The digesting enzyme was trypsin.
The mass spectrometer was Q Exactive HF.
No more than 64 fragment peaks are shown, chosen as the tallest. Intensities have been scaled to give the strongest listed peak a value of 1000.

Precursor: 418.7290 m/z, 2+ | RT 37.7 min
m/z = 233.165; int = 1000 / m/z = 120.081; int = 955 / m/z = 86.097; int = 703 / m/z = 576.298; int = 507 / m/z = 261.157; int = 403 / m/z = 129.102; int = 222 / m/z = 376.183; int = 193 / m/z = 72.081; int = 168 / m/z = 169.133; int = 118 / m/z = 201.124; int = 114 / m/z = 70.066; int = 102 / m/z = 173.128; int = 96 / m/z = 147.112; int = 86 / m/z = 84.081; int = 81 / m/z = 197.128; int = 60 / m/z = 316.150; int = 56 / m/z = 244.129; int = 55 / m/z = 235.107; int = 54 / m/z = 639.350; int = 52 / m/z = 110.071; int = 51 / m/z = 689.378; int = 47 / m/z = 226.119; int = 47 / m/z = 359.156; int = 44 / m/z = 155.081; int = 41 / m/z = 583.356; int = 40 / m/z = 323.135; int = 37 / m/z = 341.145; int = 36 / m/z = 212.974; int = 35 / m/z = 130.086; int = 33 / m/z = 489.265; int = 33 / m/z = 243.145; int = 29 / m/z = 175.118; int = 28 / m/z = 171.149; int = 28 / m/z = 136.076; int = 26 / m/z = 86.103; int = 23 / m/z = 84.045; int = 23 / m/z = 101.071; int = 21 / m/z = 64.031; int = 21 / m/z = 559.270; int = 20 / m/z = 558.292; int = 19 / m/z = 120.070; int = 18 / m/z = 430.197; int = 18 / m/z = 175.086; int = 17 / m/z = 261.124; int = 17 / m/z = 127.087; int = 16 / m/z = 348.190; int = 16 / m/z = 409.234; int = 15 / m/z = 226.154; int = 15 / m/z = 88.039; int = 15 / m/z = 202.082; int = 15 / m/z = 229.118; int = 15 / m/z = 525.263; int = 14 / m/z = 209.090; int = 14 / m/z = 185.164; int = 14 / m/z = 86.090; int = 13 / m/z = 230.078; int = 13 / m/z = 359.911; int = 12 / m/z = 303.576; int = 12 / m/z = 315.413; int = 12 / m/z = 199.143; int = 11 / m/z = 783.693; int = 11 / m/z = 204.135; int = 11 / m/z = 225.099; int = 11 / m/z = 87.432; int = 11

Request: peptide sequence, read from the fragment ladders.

Precursor record: m/z 418.7290 | charge 2+ | neutral mass 835.443 Da.

From a start of water plus a proton (19.018), the y ions read from the C-terminal end:
y1 147.112: +128.094 = K
y3 376.183: +229.071 = a gap (could be D + N, in either order)
y4 489.265: +113.082 = L/I
y6 689.378: +200.113 = a gap (could be L/I + S, or T + V, in either order)
Final y -> MH+: 147.07 = F

Take a proton (1.007) as the start and read the b series from the N-terminus:
b2 261.157: +260.150 = a gap (could be F + L/I, in either order)
b3 348.190: +87.033 = S
b5 576.298: +228.108 = a gap (could be D + L/I, or E + V, or M + P, in either order)
From: last b ion; to: whole peptide (MH+ - H2O); difference: 242.14 = a gap (could be E + L/I, or K + N, in either order)

b 261.157 plus y 689.378 differs from the neutral mass plus two protons by 113.08 = L/I
b 576.298 plus y 376.183 differs from the neutral mass plus two protons by 115.02 = D
b 576.298 plus y 147.112 differs from the neutral mass plus two protons by 114.05 = N

Peptide match FISIDNK; calc. mass 835.444 Da. These steps cannot tell L from I.

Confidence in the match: 99%
Assigned peaks:
- 147.112: y1
- 376.183: y3
- 489.265: y4
- 689.378: y6
- 261.157: b2
- 348.190: b3
- 576.298: b5
- 129.102: y1-H2O
- 130.086: y1-NH3
- 244.129: y2-NH3
- 359.156: y3-NH3
- 559.270: y5-NH3
- 243.145: b2-H2O
- 558.292: b5-H2O
- 233.165: a2
- 173.128: internal IS-CO
- 201.124: internal IS
- 202.082: internal DN-CO
- 229.118: internal ID
- 230.078: internal DN
- 316.150: internal SID
- 84.081: imm K-NH3
- 86.097: imm L/I
- 88.039: imm D
- 120.081: imm F